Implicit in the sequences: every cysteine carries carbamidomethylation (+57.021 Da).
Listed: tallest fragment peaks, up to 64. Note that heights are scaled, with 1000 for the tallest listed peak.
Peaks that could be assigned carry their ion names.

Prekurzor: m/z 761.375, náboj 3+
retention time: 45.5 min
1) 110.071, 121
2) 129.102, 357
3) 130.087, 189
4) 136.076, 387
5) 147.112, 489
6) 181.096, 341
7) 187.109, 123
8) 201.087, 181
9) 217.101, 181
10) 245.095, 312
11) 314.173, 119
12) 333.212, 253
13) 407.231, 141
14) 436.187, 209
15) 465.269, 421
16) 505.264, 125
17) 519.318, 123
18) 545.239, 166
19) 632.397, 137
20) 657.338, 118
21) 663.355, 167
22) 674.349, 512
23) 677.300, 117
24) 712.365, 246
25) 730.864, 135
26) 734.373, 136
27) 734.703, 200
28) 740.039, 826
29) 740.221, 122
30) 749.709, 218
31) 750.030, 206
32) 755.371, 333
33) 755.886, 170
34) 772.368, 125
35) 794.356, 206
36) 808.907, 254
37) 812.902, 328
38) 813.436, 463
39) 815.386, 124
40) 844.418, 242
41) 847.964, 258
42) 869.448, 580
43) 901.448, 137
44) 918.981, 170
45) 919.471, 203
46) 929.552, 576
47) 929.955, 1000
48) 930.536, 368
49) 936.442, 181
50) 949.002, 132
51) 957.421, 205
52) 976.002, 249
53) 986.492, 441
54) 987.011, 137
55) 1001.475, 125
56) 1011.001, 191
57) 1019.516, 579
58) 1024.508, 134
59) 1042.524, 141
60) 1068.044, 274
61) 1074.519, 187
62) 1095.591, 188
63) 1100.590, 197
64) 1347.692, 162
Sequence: unidentified

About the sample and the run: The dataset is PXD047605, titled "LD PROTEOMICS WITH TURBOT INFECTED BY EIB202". Species sampled: Scophthalmus maximus. The sample: material: liver lipid droplets; time: 48 hours post-injection; treatment: PBS injection (control). The sample was digested using trypsin. These are HCD spectra acquired on Q Exactive HF.